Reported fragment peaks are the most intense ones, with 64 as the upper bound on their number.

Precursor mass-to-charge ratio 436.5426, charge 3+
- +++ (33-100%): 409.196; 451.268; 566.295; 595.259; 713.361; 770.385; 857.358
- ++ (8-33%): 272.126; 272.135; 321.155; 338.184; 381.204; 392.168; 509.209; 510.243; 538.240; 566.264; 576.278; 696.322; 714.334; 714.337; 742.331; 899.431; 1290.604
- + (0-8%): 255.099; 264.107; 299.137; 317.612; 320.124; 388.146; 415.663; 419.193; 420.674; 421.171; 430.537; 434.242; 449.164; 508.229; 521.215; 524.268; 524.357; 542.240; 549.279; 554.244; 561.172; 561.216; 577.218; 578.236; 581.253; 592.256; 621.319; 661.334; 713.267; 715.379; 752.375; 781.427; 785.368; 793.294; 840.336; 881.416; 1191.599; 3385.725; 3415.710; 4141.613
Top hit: DRHEGFDLYR [probable, 90%]; or DRHEGFDIYR [unlikely, 10%]
PTMs: none; Calculated monoisotopic mass: 1306.6054 Da; Bond coverage: 7 of 9; Measured neutral mass: 1306.606 Da; Order not fixed by the main ion series: D1-R2, Y9-R10
Peak identities (first sequence):
y2 338.184
y3 451.268
y4 566.295
y5 713.361
y6 770.385
y7 899.431
b2 272.135
b3 409.196
b4 538.240
b5 595.259
b6 742.331
b7 857.358
y2-NH3 321.155
y3-NH3 434.242
y6-H2O 752.375
y7-H2O 881.416
b3-NH3 392.168
b4-NH3 521.215
b5-NH3 578.236
b7-NH3 840.336
b7-NH3²⁺ 420.674
a3 381.204
a4 510.243
a6 714.334
prec-H2O³⁺ 430.537
int. GFD 320.124

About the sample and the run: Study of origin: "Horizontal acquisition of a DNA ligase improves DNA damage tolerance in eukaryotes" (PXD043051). The sample analysed here came from Adineta vaga. Enzymatic digestion was performed using trypsin. Instrument used: timsTOF Pro.